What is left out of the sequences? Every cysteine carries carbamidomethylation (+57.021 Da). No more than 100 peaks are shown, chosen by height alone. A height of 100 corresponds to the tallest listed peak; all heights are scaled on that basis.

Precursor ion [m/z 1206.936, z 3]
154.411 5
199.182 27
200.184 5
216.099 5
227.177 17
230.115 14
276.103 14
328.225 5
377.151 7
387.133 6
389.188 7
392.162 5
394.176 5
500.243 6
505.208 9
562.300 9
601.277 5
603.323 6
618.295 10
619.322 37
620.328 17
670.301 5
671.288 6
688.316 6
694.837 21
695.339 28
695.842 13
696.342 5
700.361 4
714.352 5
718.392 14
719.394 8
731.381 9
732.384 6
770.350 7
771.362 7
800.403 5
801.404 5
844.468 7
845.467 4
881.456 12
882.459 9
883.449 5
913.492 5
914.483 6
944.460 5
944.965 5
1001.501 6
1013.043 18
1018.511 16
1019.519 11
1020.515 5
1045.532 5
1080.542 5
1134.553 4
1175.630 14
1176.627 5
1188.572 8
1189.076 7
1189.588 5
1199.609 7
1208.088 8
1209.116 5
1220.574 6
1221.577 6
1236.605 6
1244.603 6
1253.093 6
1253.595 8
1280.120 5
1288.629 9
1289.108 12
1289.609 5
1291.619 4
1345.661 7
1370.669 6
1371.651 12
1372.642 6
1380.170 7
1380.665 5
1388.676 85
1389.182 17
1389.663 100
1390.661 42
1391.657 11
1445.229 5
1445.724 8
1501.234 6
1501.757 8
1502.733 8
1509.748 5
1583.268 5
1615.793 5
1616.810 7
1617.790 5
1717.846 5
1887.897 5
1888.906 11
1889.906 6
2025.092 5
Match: LITQM(+15.99)QLSLAESEASLGNTNIPASDHYVGPNGFK
Confidence: high, 99%
Mods: oxidation on M5; Formula: C157H248N42O54S; Calculated monoisotopic mass: 3617.7672 Da; Share of listed intensity explained: 52%; Backbone bonds with an ion: 16 of 33; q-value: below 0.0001; From protein: Laminin subunit gamma-2 (LAMC2, Q13753); Residues: 722-755; Order not shown by the fragments: Q4-M5, S8-L16, G17-T19, S24-D25, P30-K34
Peak annotations: 199.182 a2, 200.184 a2 isotope, 216.099 internal NT, 227.177 b2, 230.115 internal TQ, 276.103 internal QM(+15.99), 328.225 b3, 377.151 internal TQM(+15.99), 389.188 internal M(+15.99)QL, 505.208 internal TQM(+15.99)Q, 562.300 y5, 603.323 b5, 619.322 y6, 620.328 y6 isotope, 694.837 y13++, 695.339 y13++ isotope, 695.842 y13++ 2nd isotope, 696.342 y13++ 3rd isotope, 714.352 b6-NH3, 718.392 y7, 719.394 y7 isotope, 731.381 b6, 732.384 b6 isotope, 844.468 b7, 845.467 b7 isotope, 881.456 y8, 882.459 y8 isotope, 913.492 b8-H2O, 944.460 y18++, 944.965 y18++ isotope, 1001.501 y9-NH3, 1018.511 y9, 1019.519 y9 isotope, 1020.515 y9 2nd isotope, 1220.574 y11, 1221.577 y11 isotope, 1291.619 y12, 1370.669 y13-H2O, 1371.651 y13-NH3, 1388.676 y13, 1501.757 y14, 1615.793 y15, 1616.810 y15 isotope, 1887.897 y18, 1888.906 y18 isotope, 1889.906 y18 2nd isotope

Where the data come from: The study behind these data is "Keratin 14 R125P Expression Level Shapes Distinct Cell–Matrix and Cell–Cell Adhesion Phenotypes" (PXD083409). The sample under study is from Homo sapiens. Sample details: material: integrin adhesion complexes from keratinocytes; time: 72 h culture; extract: DTBP-crosslinked integrin adhesion complex isolation, in-gel trypsin digestion. Digestion was done with trypsin. Tandem mass spectra were obtained on Q Exactive HF.